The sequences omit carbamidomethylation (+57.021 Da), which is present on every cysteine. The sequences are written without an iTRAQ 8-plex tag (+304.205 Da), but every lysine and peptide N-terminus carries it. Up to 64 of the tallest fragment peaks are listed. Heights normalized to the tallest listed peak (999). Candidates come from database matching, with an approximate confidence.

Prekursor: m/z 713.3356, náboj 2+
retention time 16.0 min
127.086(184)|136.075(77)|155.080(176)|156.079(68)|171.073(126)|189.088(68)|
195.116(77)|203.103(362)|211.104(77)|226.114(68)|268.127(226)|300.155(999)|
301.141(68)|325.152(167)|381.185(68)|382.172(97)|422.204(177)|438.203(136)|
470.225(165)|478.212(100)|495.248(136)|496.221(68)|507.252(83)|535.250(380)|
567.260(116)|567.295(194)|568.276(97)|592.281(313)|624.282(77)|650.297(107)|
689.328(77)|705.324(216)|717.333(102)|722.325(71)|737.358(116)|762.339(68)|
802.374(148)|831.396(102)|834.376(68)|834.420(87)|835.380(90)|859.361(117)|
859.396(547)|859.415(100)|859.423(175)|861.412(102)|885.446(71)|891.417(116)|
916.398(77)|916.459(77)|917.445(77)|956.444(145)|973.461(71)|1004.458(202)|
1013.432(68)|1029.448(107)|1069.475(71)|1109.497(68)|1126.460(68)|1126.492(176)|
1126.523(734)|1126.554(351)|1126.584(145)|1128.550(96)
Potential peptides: no peptide assigned
Measured neutral mass: 1424.657 Da

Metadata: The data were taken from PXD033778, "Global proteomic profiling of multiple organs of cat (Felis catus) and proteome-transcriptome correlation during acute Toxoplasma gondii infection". The sample comes from Felis catus. Protease: trypsin. MS instrument: TripleTOF 5600.